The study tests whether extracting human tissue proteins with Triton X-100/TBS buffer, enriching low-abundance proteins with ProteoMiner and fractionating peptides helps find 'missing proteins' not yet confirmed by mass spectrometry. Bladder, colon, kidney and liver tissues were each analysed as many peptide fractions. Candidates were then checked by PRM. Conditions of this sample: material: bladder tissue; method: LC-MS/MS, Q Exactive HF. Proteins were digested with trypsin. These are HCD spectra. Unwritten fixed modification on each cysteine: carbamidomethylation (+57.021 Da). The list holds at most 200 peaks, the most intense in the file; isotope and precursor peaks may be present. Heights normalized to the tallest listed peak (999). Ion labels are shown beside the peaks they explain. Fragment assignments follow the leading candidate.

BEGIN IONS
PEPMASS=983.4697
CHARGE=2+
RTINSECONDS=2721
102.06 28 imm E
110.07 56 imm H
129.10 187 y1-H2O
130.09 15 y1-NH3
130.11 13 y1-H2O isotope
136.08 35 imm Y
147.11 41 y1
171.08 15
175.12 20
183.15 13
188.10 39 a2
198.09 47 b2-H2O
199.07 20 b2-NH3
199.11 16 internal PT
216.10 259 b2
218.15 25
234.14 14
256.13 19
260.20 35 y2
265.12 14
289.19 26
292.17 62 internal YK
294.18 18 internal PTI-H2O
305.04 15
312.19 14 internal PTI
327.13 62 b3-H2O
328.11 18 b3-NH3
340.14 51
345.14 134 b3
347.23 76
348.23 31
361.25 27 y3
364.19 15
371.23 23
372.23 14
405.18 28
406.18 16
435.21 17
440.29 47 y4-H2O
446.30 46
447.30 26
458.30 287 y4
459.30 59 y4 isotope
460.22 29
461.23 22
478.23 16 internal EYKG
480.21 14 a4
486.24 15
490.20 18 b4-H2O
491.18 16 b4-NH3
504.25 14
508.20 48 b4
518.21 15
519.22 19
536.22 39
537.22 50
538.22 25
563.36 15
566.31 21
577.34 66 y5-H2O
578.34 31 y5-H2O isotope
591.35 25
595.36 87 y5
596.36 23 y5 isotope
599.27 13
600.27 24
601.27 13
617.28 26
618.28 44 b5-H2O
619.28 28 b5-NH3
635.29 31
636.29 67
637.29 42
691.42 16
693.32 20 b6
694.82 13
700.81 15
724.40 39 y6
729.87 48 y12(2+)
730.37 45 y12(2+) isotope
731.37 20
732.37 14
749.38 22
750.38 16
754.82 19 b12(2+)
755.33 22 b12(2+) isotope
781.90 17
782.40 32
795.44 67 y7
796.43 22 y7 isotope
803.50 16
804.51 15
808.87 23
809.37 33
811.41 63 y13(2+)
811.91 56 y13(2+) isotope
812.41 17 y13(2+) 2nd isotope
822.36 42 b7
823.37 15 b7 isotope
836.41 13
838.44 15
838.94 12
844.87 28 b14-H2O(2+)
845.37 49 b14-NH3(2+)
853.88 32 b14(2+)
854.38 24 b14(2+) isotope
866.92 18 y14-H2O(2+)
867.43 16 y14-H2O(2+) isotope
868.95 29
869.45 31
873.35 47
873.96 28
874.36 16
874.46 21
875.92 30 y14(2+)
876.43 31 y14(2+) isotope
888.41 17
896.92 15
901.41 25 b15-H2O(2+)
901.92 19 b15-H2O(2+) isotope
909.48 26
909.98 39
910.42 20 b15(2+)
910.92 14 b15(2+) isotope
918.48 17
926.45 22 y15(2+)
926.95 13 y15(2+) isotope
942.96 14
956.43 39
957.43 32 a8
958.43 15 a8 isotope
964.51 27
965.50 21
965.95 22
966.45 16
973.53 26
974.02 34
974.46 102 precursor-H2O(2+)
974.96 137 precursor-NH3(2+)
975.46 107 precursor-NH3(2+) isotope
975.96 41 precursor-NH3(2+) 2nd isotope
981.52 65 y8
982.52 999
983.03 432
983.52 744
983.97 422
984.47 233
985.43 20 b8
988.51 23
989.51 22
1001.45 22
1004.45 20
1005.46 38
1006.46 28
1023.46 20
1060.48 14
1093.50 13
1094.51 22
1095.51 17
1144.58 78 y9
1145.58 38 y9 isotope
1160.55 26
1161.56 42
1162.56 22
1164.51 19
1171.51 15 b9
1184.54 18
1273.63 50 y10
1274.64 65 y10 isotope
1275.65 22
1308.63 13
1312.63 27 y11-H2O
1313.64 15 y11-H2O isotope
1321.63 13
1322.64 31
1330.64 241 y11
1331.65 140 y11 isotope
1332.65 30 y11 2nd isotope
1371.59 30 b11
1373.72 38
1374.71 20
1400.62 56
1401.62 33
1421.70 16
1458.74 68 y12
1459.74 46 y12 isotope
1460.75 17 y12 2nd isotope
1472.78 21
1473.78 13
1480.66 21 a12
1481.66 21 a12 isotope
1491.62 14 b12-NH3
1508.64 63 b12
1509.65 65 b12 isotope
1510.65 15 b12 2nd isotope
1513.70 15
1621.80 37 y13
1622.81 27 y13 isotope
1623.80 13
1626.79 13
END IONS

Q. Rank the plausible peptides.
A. NTEYKGEYWAEHPTIK
Confidence: near certain
Alternative assignments: n/a
Likely interfering peptide: KVTYVVIGDGRDEEIAAK/2 at m/z 982.03, with 218.15 = y2 | 289.19 = y3 | 591.35 = b5 | 803.50 = b7 | 988.51 = y9 | 1160.55 = y11